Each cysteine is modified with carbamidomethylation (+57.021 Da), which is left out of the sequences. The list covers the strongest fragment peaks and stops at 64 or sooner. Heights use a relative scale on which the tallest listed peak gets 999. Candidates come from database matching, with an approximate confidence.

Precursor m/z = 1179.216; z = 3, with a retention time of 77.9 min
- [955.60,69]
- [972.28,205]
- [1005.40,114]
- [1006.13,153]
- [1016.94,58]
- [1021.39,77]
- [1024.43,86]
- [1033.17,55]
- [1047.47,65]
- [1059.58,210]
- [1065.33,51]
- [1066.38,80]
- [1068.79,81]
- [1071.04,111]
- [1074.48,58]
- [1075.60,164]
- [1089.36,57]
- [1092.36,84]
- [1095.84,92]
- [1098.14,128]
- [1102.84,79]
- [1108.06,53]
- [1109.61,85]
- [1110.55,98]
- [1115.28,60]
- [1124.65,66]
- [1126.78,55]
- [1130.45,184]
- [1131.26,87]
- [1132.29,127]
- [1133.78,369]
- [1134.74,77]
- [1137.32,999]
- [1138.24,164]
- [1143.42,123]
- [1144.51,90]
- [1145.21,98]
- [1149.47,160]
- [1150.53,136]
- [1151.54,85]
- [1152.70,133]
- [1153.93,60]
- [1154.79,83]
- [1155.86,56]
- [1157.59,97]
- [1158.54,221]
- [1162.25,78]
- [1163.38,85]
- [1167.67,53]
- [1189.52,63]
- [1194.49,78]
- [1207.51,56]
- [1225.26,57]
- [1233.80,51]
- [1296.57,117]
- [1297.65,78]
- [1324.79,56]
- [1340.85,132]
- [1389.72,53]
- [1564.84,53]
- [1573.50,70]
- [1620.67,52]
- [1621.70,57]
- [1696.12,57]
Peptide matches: none found

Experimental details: Protease for the digest: trypsin. Fragmentation mode: CID. Fragment masses are of low resolution, good to about 0.5 m/z.